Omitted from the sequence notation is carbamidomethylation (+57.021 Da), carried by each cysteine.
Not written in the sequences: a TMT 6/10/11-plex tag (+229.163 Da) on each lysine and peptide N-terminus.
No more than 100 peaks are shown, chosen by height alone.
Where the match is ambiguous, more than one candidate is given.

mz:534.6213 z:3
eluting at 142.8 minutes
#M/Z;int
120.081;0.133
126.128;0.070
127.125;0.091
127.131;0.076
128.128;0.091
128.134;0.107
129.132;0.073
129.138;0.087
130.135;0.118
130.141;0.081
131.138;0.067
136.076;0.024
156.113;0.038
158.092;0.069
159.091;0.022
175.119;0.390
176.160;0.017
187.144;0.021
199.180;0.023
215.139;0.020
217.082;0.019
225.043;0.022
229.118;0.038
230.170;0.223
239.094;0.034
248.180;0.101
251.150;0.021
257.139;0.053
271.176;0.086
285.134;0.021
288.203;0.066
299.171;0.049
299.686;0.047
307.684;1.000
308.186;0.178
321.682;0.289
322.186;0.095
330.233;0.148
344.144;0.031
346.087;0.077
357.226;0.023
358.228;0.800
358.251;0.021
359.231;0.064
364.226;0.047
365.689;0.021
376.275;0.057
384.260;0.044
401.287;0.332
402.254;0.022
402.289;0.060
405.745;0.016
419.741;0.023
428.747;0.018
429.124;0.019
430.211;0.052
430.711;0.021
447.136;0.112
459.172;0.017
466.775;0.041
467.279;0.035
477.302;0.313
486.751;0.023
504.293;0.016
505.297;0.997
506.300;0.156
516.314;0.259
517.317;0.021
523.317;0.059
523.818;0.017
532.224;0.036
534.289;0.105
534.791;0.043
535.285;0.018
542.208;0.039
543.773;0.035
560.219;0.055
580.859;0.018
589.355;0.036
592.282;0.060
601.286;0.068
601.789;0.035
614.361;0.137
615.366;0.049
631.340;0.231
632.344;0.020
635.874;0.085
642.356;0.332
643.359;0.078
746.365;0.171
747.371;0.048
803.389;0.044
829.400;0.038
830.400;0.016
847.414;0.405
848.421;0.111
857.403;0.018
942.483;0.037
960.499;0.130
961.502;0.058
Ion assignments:
175.119	y1 +R
288.203	y2 +L
401.287	y3 +L
516.314	y4 +D
631.340	y5 +D
746.365	y6 +D
847.414	y7 +T
960.499	y8 +L
358.228	b1 +Q
505.297	b2 +F
642.356	b3 +H
321.682	b3^2
428.747	b5^2 +LT
543.773	b7^2 +DD
601.286	b8^2 +D
158.092	y1-NH3
271.176	y2-NH3
384.260	y3-NH3
829.400	y7-H2O
942.483	y8-H2O
419.741	b5-H2O^2
592.282	b8-H2O^2
330.233	a1
477.302	a2
614.361	a3
187.144	internal LT-CO
215.139	internal LT
217.082	internal TD
229.118	internal DL
251.150	internal HL
257.139	internal FH-CO
285.134	internal FH
344.144	internal DDL
346.087	internal DDD
447.136	internal TDDD
459.172	internal DDDL
120.081	F immonium
230.170	cleaved tag
126.128	reporter
127.125	reporter
127.131	reporter
128.128	reporter
128.134	reporter
129.132	reporter
129.138	reporter
130.135	reporter
130.141	reporter
131.138	reporter
322.186	b3^2+i
359.231	b1+i
402.289	y3+i
506.300	b2+i
517.317	y4+i
601.789	b8^2+i
615.366	a3+i
632.344	y5+i
643.359	b3+i
747.371	y6+i
830.400	y7-H2O+i
848.421	y7+i
961.502	y8+i
ID: QFHLTDDDLLR (confident, 99%)
Modifications: only the fixed ones; Chemical formula: C68[13C]4H113N18[15N]O22; Calculated monoisotopic mass: 1600.8412 Da; Bond coverage: 10 of 10; Protein's organism: Homo sapiens; Neutral mass: 1600.842 Da; Order not fixed by the main ion series: none

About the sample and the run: The sample comes from Homo sapiens. Experimental condition: material: lung tissue; clinical group: never-smoker lung adenocarcinoma without EGFR or ALK alteration; extract: tryptic peptides, high-pH reversed-phase fraction, global proteome; fraction: 8. Enzyme used for proteolysis: trypsin. MS2 spectra: HCD, acquired on Q Exactive.